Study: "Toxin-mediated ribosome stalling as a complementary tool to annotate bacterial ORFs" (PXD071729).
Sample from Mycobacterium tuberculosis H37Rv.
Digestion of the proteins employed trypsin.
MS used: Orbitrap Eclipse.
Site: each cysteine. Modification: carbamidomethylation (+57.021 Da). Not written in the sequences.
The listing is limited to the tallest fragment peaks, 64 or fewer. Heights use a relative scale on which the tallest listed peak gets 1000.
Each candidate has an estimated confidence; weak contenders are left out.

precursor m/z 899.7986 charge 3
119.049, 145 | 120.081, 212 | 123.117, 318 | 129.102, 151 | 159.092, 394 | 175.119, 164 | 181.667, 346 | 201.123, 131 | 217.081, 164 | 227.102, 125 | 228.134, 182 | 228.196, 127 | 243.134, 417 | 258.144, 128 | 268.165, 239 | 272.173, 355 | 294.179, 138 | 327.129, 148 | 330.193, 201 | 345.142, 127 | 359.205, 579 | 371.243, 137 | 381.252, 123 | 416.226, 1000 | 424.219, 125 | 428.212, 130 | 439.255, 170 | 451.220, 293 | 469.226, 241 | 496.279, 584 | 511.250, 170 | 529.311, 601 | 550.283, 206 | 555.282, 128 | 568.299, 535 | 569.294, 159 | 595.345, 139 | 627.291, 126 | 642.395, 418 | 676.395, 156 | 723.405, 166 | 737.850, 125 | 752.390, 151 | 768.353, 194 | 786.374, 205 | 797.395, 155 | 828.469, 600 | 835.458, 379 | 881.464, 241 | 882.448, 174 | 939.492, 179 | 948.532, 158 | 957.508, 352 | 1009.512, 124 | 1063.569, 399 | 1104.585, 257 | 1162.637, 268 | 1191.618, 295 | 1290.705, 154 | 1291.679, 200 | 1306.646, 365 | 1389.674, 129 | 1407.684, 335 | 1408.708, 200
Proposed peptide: EPLEVPGLLDVQTDSFEWLIGSPR - confident, 99%
Modified residues: none
Formula: C123H189N29O39
Monoisotopic mass: 2696.3697 Da
Precursor mass error: +1.6 ppm
Share of listed intensity explained: 69%
Bonds covered: 18 of 23
Organism: Mycobacterium tuberculosis
Precursor neutral mass: 2696.374 Da
Order taken from the database: E1-P2, L3-E4, P6-L8, L9-D10
Matched peaks:
120.08 imm F
159.09 imm W
175.12 y(1)
217.08 TD internal
227.10 b(2)
228.13 VQ internal
243.13 LE internal
258.14 IGS internal
268.17 PGL internal
272.17 y(2)
327.13 QTD-H2O internal
345.14 QTD internal
359.21 y(3)
381.25 PGLL internal
416.23 y(4)
439.26 PLEV internal
451.22 b(4)-H2O
469.23 b(4)
496.28 PGLLD internal
529.31 y(5)
550.28 b(5)-H2O
568.30 b(5)
595.35 PGLLDV internal
642.40 y(6)
828.47 y(7)
835.46 b(8)
957.51 y(8)
1063.57 b(10)
1104.59 y(9)
1162.64 b(11)
1191.62 y(10)
1290.71 b(12)
1306.65 y(11)
1389.67 y(12)-H2O
1407.68 y(12)